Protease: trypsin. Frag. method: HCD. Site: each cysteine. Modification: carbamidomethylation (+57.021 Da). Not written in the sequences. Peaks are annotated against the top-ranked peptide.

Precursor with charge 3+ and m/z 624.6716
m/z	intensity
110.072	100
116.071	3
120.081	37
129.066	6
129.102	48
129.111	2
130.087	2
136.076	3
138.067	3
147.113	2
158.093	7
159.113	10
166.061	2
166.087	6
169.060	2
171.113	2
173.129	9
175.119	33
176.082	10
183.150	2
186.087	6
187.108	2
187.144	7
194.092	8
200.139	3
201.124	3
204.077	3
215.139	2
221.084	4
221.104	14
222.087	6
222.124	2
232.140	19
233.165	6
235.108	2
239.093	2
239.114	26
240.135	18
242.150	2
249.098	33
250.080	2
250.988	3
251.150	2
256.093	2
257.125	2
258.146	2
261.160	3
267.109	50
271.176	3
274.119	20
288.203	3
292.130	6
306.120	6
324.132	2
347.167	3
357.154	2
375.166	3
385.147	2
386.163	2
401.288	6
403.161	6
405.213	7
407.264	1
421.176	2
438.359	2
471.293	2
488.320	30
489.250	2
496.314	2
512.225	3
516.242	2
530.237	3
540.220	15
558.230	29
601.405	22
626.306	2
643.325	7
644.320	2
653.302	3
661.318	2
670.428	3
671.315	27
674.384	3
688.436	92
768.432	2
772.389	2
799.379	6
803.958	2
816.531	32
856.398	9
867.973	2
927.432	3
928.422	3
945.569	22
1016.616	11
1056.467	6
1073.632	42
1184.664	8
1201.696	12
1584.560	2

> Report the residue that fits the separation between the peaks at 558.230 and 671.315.
The spacing comes out at 113.085. That corresponds to leucine or isoleucine (L/I), residue mass 113.084.

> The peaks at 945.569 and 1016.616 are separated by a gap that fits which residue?
They sit 71.047 apart, and that matches alanine (A) (residue mass 71.037).

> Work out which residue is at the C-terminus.
That is arginine (R).

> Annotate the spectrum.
{"110.072": "immonium H", "120.081": "immonium F", "129.066": "int(GA)", "158.093": "y1-NH3", "173.129": "int(SI-CO)", "175.119": "y1", "186.087": "int(QG)", "201.124": "int(SI)", "233.165": "int(FI-CO)", "235.108": "int(SF)", "239.114": "a2", "240.135": "int(EK-H2O)", "242.150": "int(IQ)", "249.098": "b2-H2O", "257.125": "int(QGA)", "258.146": "int(EK)", "261.160": "int(FI)", "267.109": "b2", "271.176": "y2-NH3", "274.119": "int(GSF-H2O)", "288.203": "y2", "292.130": "int(GSF)", "306.120": "b3-H2O", "324.132": "b3", "401.288": "y3", "405.213": "int(GSFI)", "471.293": "y4-NH3", "488.320": "y4", "530.237": "a5", "540.220": "b5-H2O", "558.230": "b5", "601.405": "y5", "643.325": "a6", "653.302": "b6-H2O", "670.428": "y6-H2O", "671.315": "b6", "688.436": "y6", "799.379": "b7", "816.531": "y7", "856.398": "b8", "867.973": "y16++", "927.432": "b9", "945.569": "y8", "1016.616": "y9", "1056.467": "b10", "1073.632": "y10", "1184.664": "y11-NH3", "1201.696": "y11"}

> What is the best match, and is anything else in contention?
{"HEGSFIQGAEKSISLIR": 0.99}

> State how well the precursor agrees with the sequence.
Expected m/z 624.6706; deviation +1.5 ppm.

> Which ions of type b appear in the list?
b2, b3, b5, b6, b7, b8, b9 and b10.